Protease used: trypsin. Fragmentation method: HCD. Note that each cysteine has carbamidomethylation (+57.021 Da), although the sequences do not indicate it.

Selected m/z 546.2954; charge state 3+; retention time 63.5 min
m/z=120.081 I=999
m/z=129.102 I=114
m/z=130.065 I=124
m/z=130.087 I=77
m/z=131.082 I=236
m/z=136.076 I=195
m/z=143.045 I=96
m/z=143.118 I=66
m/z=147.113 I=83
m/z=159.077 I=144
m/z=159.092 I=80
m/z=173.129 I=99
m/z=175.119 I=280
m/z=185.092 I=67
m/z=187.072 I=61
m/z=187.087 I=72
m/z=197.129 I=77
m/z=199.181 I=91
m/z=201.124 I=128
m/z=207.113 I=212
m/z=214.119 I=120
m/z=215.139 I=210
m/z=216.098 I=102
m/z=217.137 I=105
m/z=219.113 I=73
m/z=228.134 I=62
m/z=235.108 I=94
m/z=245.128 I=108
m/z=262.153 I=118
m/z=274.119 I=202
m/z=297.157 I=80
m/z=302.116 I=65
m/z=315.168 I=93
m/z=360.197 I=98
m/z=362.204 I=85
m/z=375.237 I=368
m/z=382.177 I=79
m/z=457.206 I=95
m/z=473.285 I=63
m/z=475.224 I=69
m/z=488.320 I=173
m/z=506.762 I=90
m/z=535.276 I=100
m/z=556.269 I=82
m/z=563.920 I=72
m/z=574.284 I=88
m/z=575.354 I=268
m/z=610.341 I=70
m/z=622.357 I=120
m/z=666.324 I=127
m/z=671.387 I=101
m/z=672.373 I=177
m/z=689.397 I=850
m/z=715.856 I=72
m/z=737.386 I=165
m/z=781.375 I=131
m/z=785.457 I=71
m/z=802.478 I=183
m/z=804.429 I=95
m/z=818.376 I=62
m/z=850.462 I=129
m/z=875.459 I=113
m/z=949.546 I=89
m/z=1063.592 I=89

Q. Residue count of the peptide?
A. Length: 15 residues.

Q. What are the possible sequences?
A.
1) SATTNVNFLNSIISR 99%

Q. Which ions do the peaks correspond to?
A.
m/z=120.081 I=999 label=imm(F)
m/z=129.102 I=114 label=unknown
m/z=130.065 I=124 label=unknown
m/z=130.087 I=77 label=unknown
m/z=131.082 I=236 label=a2
m/z=136.076 I=195 label=unknown
m/z=143.045 I=96 label=unknown
m/z=143.118 I=66 label=unknown
m/z=147.113 I=83 label=unknown
m/z=159.077 I=144 label=b2
m/z=159.092 I=80 label=unknown
m/z=173.129 I=99 label=int(SI-CO)
m/z=175.119 I=280 label=y1
m/z=185.092 I=67 label=unknown
m/z=187.072 I=61 label=unknown
m/z=187.087 I=72 label=unknown
m/z=197.129 I=77 label=unknown
m/z=199.181 I=91 label=unknown
m/z=201.124 I=128 label=int(SI)
m/z=207.113 I=212 label=unknown
m/z=214.119 I=120 label=int(NV)
m/z=215.139 I=210 label=unknown
m/z=216.098 I=102 label=int(TN)
m/z=217.137 I=105 label=unknown
m/z=219.113 I=73 label=unknown
m/z=228.134 I=62 label=int(LN)
m/z=235.108 I=94 label=unknown
m/z=245.128 I=108 label=y2-NH3
m/z=262.153 I=118 label=y2
m/z=274.119 I=202 label=unknown
m/z=297.157 I=80 label=int(TNV-H2O)
m/z=302.116 I=65 label=unknown
m/z=315.168 I=93 label=int(TNV)
m/z=360.197 I=98 label=unknown
m/z=362.204 I=85 label=unknown
m/z=375.237 I=368 label=y3
m/z=382.177 I=79 label=unknown
m/z=457.206 I=95 label=b5-H2O
m/z=473.285 I=63 label=unknown
m/z=475.224 I=69 label=unknown
m/z=488.320 I=173 label=y4
m/z=506.762 I=90 label=unknown
m/z=535.276 I=100 label=unknown
m/z=556.269 I=82 label=b6-H2O
m/z=563.920 I=72 label=unknown
m/z=574.284 I=88 label=b6
m/z=575.354 I=268 label=y5
m/z=610.341 I=70 label=unknown
m/z=622.357 I=120 label=unknown
m/z=666.324 I=127 label=unknown
m/z=671.387 I=101 label=y6-H2O
m/z=672.373 I=177 label=y6-NH3
m/z=689.397 I=850 label=y6
m/z=715.856 I=72 label=unknown
m/z=737.386 I=165 label=unknown
m/z=781.375 I=131 label=unknown
m/z=785.457 I=71 label=y7-NH3
m/z=802.478 I=183 label=y7
m/z=804.429 I=95 label=unknown
m/z=818.376 I=62 label=b8-NH3
m/z=850.462 I=129 label=unknown
m/z=875.459 I=113 label=unknown
m/z=949.546 I=89 label=y8
m/z=1063.592 I=89 label=y9

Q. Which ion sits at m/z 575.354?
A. m/z 575.354 corresponds to y5, i.e. the last 5 residues (SIISR), charge 1+.

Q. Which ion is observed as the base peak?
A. The ion at m/z 120.081 is imm(F), corresponding to the immonium ion of phenylalanine.